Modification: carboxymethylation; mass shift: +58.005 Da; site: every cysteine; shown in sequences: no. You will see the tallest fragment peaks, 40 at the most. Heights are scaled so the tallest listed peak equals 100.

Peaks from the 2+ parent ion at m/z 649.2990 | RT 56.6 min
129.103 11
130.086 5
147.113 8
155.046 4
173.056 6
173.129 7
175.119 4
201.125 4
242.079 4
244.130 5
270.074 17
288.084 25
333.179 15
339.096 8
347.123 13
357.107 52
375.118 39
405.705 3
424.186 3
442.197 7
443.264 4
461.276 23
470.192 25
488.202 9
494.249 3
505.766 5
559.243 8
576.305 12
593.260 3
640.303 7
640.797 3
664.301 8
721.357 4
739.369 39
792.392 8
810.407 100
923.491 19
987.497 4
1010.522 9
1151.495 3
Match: [Formyl]-GSDSIAYDKGEK (90%)
Modifications: formylation on the N-terminus
Elemental formula: C54H84N14O23
Mass error: +0.1 ppm
Matched intensity: 92%
Backbone bonds with an ion: 9 of 11
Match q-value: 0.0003
Source protein: Alpha-adducin (ADD1, P35611)
Residues: 132-143
Protein's organism: Homo sapiens
Precursor neutral mass: 1296.583 Da
Stretches of unproven order: G1-S2, G10-E11
Peaks accounted for:
129.103 11 y1-18
130.086 5 y1-17
147.113 8 y1
155.046 4 b2-18
173.056 6 b2
173.129 7 internal SI-28
175.119 4 unassigned
201.125 4 internal SI
242.079 4 unassigned
244.130 5 internal DK
270.074 17 b3-18
288.084 25 b3
333.179 15 y3
339.096 8 unassigned
347.123 13 a4
357.107 52 b4-18
375.118 39 b4
405.705 3 y7^2
424.186 3 unassigned
442.197 7 unassigned
443.264 4 y4-18
461.276 23 y4
470.192 25 b5-18
488.202 9 b5
494.249 3 unassigned
505.766 5 y9^2
559.243 8 b6
576.305 12 y5
593.260 3 unassigned
640.303 7 parent-18^2
640.797 3 parent-17^2
664.301 8 unassigned
721.357 4 y6-18
739.369 39 y6
792.392 8 y7-18
810.407 100 y7
923.491 19 y8
987.497 4 unassigned
1010.522 9 y9
1151.495 3 b11

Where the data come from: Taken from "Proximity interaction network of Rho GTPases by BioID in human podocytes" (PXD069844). Species of origin: Homo sapiens. The sample: material: immortalized podocytes, streptavidin pulldown; treatment: BioID bait Rac1; genotype: wild type. Proteins were cut into peptides with trypsin. Run on Orbitrap Fusion.